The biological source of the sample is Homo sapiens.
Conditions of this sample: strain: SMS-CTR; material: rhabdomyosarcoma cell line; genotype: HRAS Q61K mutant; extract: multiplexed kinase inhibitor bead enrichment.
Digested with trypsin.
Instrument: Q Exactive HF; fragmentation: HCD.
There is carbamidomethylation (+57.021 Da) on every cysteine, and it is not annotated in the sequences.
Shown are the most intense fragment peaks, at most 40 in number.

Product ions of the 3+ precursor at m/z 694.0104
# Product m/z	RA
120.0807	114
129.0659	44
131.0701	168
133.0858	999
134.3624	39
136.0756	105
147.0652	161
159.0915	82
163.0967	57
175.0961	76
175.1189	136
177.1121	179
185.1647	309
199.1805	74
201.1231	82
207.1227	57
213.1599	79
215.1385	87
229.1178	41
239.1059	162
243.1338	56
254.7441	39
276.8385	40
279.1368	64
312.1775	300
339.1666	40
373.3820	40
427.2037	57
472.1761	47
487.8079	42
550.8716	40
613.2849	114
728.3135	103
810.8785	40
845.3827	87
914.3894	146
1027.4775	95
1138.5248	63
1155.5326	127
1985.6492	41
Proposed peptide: VLDNQNLQQLWDWDHR, 0.90
Mods: none | Elemental formula: C92H134N28O28 | Error: +8.2 ppm | Intensity explained: 34% | Bonds covered: 9 of 15 | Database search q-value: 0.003 | From protein: Insulin-like growth factor 1 receptor (IGF1R, P08069) | Position in protein: 422-437 | Taxon: Homo sapiens | Precursor neutral mass: 2079.009 Da | Cleavage: one end was not made by the enzyme | Order taken from the database: V1-L2, D3-Q8
Ions assigned:
  159.0915 imm(W)
  175.1189 y1
  185.1647 a2
  213.1599 b2
  312.1775 y2
  427.2037 y3
  472.1761 int. DNQN
  613.2849 y4
  728.3135 y5
  914.3894 y6
  1027.4775 y7
  1155.5326 y8